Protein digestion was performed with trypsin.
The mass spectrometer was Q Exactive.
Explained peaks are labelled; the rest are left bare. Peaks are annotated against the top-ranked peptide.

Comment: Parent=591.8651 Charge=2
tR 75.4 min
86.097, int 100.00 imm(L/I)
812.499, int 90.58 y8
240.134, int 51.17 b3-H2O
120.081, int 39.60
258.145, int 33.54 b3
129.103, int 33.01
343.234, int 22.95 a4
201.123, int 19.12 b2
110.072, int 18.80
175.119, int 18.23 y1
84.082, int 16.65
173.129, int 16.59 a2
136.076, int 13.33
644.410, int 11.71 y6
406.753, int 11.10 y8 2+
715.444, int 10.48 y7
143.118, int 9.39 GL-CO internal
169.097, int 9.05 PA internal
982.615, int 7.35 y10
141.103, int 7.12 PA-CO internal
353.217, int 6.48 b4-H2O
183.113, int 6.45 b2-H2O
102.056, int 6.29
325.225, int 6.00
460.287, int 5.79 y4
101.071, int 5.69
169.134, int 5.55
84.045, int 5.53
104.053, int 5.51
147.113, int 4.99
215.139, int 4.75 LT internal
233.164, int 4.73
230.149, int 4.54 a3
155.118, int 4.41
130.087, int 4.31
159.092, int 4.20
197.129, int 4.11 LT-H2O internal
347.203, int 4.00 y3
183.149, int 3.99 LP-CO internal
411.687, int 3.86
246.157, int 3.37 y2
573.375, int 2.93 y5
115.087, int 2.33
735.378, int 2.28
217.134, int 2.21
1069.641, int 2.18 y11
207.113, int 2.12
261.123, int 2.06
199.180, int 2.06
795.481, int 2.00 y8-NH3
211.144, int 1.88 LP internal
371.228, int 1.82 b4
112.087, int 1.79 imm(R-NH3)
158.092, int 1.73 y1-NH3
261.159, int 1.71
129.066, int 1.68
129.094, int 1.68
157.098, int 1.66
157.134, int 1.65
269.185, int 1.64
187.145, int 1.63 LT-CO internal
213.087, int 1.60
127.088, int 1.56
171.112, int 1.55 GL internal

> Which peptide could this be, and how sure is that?
LSGLPAAILTAR
Certainty: near certain

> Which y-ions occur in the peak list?
y1, y2, y3, y4, y5, y6, y7, y8, y10 and y11.

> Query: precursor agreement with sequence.
Calculated m/z: 591.8639; error: +2.1 ppm.

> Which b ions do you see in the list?
b2, b3 and b4.